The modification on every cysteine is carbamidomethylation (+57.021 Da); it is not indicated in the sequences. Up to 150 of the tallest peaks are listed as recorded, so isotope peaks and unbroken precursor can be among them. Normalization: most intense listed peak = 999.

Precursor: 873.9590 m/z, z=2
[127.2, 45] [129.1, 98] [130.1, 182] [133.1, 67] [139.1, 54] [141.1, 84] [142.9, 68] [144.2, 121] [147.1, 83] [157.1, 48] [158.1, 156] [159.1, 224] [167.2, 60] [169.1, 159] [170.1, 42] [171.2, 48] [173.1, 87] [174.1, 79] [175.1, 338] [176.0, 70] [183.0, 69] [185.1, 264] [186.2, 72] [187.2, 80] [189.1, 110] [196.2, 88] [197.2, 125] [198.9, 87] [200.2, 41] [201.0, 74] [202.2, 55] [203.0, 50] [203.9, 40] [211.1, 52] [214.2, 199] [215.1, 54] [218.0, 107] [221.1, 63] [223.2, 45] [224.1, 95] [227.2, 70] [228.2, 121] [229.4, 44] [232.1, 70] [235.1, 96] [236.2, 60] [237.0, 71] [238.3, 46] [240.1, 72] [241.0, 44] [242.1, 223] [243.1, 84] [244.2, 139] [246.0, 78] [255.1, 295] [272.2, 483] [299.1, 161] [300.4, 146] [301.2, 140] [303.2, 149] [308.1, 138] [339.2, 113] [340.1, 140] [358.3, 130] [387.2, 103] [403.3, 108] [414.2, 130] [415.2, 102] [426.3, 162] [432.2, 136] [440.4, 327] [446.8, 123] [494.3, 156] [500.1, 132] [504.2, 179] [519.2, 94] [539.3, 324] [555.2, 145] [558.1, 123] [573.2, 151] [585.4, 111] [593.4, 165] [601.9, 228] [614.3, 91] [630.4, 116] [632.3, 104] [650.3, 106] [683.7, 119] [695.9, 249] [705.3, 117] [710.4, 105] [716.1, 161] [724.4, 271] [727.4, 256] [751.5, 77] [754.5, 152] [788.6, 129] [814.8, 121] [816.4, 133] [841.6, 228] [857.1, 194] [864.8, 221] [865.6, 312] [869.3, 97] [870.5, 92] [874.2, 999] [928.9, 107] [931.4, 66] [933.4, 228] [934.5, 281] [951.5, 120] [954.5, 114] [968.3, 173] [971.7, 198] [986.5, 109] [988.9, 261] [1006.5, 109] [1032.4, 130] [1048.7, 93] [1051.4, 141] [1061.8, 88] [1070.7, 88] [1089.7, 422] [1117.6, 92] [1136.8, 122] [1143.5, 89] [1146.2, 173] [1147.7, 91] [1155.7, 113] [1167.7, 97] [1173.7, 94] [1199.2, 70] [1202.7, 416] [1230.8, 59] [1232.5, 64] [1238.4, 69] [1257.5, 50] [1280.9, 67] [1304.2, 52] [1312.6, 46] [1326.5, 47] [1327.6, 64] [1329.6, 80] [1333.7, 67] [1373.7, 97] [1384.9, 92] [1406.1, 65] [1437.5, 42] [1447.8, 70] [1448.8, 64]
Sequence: WLGGMLTNFSTVHKR - near certain, 99%
Calculated monoisotopic mass: 1745.9035 Da; Share of listed intensity explained: 23%; Cleavages seen: 10 of 14; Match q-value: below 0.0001; Organism: Mycolicibacterium smegmatis; Measured neutral mass: 1745.903 Da; Residues whose order the peaks leave open: W1-L2, T7-F9, S10-T11
Matched peaks:
ion	m/z
y1	175.1
y2	303.2
y3	440.4
y4	539.3
y6	727.4
y9	1089.7
y10	1202.7
y10^2+	601.9
y11	1333.7
y12^2+	695.9
y13	1447.8
y13^2+	724.4
b2	300.4
b4	414.2
y1-H2O	157.1
y6-NH3	710.4
b3-H2O	339.2
a2	272.2
a6	630.4
prec-H2O^2+	864.8
y13 13C	1448.8

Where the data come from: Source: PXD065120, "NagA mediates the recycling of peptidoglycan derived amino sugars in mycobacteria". Derived from Mycolicibacterium smegmatis. Conditions of this sample: material: whole cells; medium: Middlebrook 7H9; time: mid-exponential phase (OD600 0.8); genotype: wild type. The proteins underwent trypsin digestion. These spectra were measured on Orbitrap Fusion. Low-resolution MS/MS; allow 0.5 m/z on fragment masses.